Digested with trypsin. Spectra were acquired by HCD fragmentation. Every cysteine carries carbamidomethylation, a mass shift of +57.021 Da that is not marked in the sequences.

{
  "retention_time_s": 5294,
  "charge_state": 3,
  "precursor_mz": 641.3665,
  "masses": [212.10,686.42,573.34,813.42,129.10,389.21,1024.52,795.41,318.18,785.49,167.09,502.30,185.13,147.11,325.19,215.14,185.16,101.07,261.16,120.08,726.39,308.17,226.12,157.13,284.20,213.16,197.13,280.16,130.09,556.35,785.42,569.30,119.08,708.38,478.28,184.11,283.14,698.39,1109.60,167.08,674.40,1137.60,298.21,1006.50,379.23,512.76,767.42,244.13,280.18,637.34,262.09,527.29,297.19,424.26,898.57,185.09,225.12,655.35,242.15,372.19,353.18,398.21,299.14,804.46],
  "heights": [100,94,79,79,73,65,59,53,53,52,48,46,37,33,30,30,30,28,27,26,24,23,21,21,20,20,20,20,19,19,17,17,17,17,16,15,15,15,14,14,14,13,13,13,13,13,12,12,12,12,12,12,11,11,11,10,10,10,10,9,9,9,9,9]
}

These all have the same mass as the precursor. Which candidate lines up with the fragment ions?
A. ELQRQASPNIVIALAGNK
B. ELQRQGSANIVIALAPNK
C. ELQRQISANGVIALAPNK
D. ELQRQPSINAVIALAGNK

ELQRQASPNIVIALAGNK, listed as A.

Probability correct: 99%
Annotation: 147.11 = y1 | 261.16 = y2 | 318.18 = y3 | 389.21 = y4 | 502.30 = y5 | 573.34 = y6 | 686.42 = y7 | 785.49 = y8 | 898.57 = y9 | 698.39 = y14++ | 527.29 = b4 | 655.35 = b5 | 726.39 = b6 | 813.42 = b7 | 1024.52 = b9 | 512.76 = b9++ | 1137.60 = b10 | 569.30 = b10++ | 129.10 = y1-H2O | 130.09 = y1-NH3 | 244.13 = y2-NH3 | 372.19 = y4-NH3 | 225.12 = b2-H2O | 353.18 = b3-H2O | 637.34 = b5-H2O | 708.38 = b6-H2O | 795.41 = b7-H2O | 398.21 = b7-H2O++ | 1006.50 = b9-H2O | 215.14 = a2 | 785.42 = a7 | 1109.60 = a10 | 157.13 = int(IA-CO) | 167.08 = int(SP-H2O) | 184.11 = int(PN-CO) | 185.09 = int(SP) | 185.13 = int(IA) | 185.16 = int(IV-CO) | 212.10 = int(PN) | 213.16 = int(IV) | 242.15 = int(LQ) | 284.20 = int(VIA) | 298.21 = int(IAL) | 299.14 = int(SPN) | 325.19 = int(PNI) | 424.26 = int(PNIV) | 101.07 = imm(Q)